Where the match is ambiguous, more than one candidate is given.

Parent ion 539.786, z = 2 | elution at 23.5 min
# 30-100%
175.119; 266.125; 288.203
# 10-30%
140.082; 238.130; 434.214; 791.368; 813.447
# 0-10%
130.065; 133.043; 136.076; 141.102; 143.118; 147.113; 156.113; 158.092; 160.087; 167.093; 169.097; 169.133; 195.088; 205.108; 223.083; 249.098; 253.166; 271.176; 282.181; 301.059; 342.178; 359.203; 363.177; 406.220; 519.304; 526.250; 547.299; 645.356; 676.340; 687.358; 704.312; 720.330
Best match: [Carbamidomethyl]-AHPALEDLR - tentative; alternatively AH[Carbamidomethyl]PALEDLR - speculative
Same sequence; the site is what is uncertain.
Measured neutral mass: 1077.557 Da
Peak annotations, assuming the first: 288.203 y2 | 266.125 b2 | 175.119 y1 | 813.447 y7 | 238.130 a2 | 791.368 b7 | 434.214 b4 | 158.092 y1-NH3 | 547.299 b5 | 271.176 y2-NH3 | 676.340 b6 | 169.097 PA internal | 141.102 PA-CO internal | 526.250 PALED internal | 406.220 a4 | 519.304 a5 | 363.177 b3 | 645.356 y5 | 282.181 PAL internal

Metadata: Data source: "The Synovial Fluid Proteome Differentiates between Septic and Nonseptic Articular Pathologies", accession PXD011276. The sample was taken from Equus caballus. The sample: material: synovial fluid; health: osteochondrosis; extract: ProteoMiner low-abundance protein enrichment, on-bead tryptic digest. The protease used was trypsin. The spectra were recorded on Q Exactive.